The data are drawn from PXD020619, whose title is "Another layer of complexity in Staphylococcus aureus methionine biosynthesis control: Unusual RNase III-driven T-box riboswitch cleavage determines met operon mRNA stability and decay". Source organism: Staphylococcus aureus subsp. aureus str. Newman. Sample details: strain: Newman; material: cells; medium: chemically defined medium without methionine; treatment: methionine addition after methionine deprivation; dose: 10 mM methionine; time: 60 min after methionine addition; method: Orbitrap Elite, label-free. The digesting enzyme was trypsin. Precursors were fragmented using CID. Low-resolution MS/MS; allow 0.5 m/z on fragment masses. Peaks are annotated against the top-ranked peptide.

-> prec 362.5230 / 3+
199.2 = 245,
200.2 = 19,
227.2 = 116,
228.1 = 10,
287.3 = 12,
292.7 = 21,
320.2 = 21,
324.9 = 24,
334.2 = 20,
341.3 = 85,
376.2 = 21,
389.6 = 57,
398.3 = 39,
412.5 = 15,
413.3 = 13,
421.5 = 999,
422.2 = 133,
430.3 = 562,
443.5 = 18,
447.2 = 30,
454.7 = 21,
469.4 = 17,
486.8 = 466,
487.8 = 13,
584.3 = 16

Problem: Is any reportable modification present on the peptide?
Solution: Yes; oxidation on M4.

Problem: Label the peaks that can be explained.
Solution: [(376.2, "y3+ +NSR"), (447.2, "y4+ +A"), (292.7, "y5++ +H"), (430.3, "y7++ +QM[+15.9949]"), (486.8, "y8++ +L"), (324.9, "y8+++"), (227.2, "b2+ +LL"), (320.2, "b5++ +QM[+15.9949]H"), (199.2, "a2+")]

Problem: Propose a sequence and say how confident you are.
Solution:
1. LLQM[+15.9949]HANSR - 99%

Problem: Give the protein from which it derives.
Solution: Elongation factor G (fusA, A6QEJ9), residues 355 to 363.

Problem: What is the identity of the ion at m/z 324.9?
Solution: For m/z 324.9, the assignment is y8+++: the last 8 residues (LQMHANSR), charge 3+.

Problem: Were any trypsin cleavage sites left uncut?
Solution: Count: 0.